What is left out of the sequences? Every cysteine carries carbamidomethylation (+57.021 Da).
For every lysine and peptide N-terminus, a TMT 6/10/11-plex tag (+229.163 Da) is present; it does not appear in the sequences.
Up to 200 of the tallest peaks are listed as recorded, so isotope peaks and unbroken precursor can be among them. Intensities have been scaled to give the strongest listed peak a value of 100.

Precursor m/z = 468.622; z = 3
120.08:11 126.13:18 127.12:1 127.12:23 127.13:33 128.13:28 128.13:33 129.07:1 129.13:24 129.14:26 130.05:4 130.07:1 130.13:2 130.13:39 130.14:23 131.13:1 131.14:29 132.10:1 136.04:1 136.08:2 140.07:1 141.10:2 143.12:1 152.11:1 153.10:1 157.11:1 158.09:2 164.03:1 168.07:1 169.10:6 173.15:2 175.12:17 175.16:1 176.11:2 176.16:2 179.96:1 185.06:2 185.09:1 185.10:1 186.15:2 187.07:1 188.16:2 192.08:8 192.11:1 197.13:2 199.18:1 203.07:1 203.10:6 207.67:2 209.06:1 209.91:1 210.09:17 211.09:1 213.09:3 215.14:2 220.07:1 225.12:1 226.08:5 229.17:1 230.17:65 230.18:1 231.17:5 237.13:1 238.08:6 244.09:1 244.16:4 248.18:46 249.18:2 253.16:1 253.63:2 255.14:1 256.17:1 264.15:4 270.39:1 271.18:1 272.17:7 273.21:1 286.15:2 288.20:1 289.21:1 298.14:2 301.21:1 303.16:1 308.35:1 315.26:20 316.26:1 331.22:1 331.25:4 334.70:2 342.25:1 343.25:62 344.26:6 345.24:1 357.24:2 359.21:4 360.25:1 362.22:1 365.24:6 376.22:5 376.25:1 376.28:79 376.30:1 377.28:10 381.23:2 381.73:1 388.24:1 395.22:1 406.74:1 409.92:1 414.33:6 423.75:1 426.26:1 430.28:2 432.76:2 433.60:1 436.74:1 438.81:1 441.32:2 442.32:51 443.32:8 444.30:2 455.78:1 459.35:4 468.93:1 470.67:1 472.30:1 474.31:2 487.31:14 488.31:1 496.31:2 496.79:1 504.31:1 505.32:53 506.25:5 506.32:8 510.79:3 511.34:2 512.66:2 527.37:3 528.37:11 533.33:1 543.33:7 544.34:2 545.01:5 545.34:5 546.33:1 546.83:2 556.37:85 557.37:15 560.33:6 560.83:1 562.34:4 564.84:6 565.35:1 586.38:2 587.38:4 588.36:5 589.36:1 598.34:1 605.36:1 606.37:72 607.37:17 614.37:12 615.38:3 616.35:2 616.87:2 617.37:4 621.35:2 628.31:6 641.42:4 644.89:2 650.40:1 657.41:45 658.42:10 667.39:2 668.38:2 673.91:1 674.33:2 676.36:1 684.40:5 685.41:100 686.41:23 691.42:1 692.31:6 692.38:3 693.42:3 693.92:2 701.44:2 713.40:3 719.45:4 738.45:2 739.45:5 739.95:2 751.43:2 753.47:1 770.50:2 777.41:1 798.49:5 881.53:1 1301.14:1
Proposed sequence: LVNELTEK
Probability correct: 99%
Bond coverage: 7 of 7 | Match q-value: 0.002 | From protein: Kinectin (KTN1, Q86UP2) | Location: 458-465 | Protein's organism: Homo sapiens | Measured neutral mass: 1402.844 Da
Explained peaks: 376.28: y1, 505.32: y2, 253.16: y2²⁺, 606.37: y3, 719.45: y4, 343.25: b1, 442.32: b2, 556.37: b3, 685.41: b4, 798.49: b5, 487.31: y2-H2O, 244.16: y2-H2O²⁺, 588.36: y3-H2O, 701.44: y4-H2O, 667.39: b4-H2O, 668.38: b4-NH3, 881.53: b6-H2O, 315.26: a1, 414.33: a2, 528.37: a3, 657.41: a4, 770.50: a5, 197.13: internal LT-H2O, 215.14: internal LT, 226.08: internal NE-H2O, 244.09: internal NE, 230.17: intact tag, 126.13: reporter ion, 127.12: reporter ion, 127.12: reporter ion, 127.13: reporter ion, 128.13: reporter ion, 128.13: reporter ion, 129.13: reporter ion, 129.14: reporter ion, 130.13: reporter ion, 130.13: reporter ion, 130.14: reporter ion, 131.13: reporter ion, 131.14: reporter ion, 231.17: intact tag 13C, 316.26: a1 13C, 344.26: b1 13C, 377.28: y1 13C, 443.32: b2 13C, 488.31: y2-H2O 13C, 506.32: y2 13C, 557.37: b3 13C, 589.36: y3-H2O 13C, 607.37: y3 13C, 658.42: a4 13C, 686.41: b4 13C

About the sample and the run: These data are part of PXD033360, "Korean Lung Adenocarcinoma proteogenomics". The biological source of the sample is Homo sapiens. Protease used: trypsin. Mass spectrometer Q Exactive, fragmentation HCD.